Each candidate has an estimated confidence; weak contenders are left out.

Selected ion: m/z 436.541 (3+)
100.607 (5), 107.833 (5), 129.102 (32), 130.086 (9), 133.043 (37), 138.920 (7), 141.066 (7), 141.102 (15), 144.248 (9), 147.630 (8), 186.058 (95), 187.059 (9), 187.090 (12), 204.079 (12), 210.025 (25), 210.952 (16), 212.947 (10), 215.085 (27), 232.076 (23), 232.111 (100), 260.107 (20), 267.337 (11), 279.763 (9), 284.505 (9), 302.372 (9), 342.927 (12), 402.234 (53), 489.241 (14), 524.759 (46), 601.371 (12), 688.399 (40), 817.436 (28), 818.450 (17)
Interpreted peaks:
402.234 → y4
601.371 → y6 +AK
688.399 → y7 +S
817.436 → y8 +E
489.241 → y9++ +C[+57.0215]
524.759 → y10++ +A
260.107 → b2 +C[+57.0215]V
129.102 → y1-H2O
130.086 → y1-NH3
133.043 → a1
232.111 → a2
204.079 → int AC[+57.0215]-CO
232.076 → int AC[+57.0215]
Possible sequences:
- C[+57.0215]VAC[+57.0215]ESAKPGTK 99%
Chemical formula: C52H90N16O19S2; Calculated mass: 1306.6010 Da; Matched intensity: 57%; Bond coverage: 6 of 11; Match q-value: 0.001; Order not fixed by the main ion series: C1-V2, A7-K8, P9-K12

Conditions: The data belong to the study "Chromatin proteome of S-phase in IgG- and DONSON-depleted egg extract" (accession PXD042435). This one is from Xenopus laevis. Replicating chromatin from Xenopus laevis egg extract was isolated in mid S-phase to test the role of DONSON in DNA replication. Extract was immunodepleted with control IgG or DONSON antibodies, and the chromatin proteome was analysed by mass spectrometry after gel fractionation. Sample details: material: egg extract replicating chromatin; fraction: band 04. The protease used was trypsin. The measurements were made on Orbitrap Fusion Lumos.